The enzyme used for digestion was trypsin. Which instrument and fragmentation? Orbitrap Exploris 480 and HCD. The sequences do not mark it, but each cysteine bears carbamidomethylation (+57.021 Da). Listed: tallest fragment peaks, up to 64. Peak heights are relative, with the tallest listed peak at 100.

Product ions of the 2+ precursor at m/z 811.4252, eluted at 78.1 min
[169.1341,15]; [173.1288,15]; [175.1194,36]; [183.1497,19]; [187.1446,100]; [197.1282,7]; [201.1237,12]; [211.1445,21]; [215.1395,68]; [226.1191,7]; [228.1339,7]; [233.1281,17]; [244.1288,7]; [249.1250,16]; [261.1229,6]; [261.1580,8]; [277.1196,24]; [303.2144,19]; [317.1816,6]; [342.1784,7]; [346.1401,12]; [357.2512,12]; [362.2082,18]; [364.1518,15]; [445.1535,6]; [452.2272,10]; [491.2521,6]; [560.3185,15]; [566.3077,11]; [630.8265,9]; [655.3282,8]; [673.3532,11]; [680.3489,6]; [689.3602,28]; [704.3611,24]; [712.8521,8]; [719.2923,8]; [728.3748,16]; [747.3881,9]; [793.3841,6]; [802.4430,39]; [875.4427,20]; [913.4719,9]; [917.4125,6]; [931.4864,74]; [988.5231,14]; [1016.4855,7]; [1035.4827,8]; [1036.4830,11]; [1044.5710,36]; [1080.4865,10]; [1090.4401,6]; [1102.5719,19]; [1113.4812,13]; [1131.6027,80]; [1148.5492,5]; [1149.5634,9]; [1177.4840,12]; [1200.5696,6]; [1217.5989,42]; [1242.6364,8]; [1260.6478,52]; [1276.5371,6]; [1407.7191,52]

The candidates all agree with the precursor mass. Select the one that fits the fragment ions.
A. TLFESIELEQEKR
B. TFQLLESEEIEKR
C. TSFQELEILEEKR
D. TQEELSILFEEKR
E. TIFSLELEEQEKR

A, peptide TLFESIELEQEKR. Matches (b and y ions) = 16 for A, 3 for B, 2 for C, 2 for D and 11 for E.

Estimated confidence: confident
Assigned peaks:
| m/z | ion |
|---|---|
| 187.1446 | a2 |
| 1131.6027 | y9 |
| 931.4864 | y7 |
| 215.1395 | b2 |
| 1407.7191 | y11 |
| 1260.6478 | y10 |
| 802.4430 | y6 |
| 1044.5710 | y8 |
| 175.1194 | y1 |
| 689.3602 | y5 |
| 704.3611 | y11++ |
| 277.1196 | int FE |
| 303.2144 | y2 |
| 362.2082 | b3 |
| 249.1250 | int FE-CO |
| 173.1288 | int SI-CO |
| 560.3185 | y4 |
| 364.1518 | int FES |
| 346.1401 | int FES-H2O |
| 201.1237 | int SI |
| 566.3077 | y9++ |
| 673.3532 | b6-H2O |
| 630.8265 | y10++ |
| 913.4719 | y7-H2O |
| 1242.6364 | y10-H2O |
| 261.1580 | int LF |
| 197.1282 | b2-H2O |
| 491.2521 | b4 |
Another precursor seems to contribute: YDKDNLFYIYNR, charge 2, m/z 812.39; its peaks: y3 452.2272, y5 728.3748, y6 875.4427, y7 988.5231, y8 1102.5719, y9 1217.5989